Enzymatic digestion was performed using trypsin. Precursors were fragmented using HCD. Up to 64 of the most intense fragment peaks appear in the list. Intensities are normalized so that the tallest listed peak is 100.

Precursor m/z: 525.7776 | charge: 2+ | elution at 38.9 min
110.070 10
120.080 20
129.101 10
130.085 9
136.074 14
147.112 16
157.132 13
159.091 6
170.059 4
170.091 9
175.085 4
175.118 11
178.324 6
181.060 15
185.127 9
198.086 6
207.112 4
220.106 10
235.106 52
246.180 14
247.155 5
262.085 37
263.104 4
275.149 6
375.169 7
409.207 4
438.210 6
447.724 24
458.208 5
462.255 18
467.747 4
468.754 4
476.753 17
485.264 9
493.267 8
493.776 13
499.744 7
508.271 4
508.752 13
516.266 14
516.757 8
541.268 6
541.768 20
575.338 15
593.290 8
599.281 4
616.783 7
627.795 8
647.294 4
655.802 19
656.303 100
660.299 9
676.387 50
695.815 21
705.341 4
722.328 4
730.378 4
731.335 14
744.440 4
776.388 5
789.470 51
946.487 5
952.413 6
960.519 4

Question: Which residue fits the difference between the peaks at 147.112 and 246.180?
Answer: gap=99.068; residue=valine (V); residue mass=99.068

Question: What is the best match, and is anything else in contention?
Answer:
* NM[Oxidation]LTISEVK (prob. 0.99)

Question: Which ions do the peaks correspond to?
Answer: 147.112 (y1), 246.180 (y2), 462.255 (y4), 575.338 (y5), 676.387 (y6), 789.470 (y7), 468.754 (y8^2+), 262.085 (b2), 375.169 (b3), 129.101 (y1-H2O), 130.085 (y1-NH3), 198.086 (b2-CH4SO), 458.208 (b4-H2O), 493.776 (parent-CH4SO^2+)

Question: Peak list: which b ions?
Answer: b2 and b3.

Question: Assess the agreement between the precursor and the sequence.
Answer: From the calculated m/z, 525.7786, an error of -1.9 ppm follows.

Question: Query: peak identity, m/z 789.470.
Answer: The peak at m/z 789.470 belongs to y7, i.e. the last 7 residues (LTISEVK), charge 1+.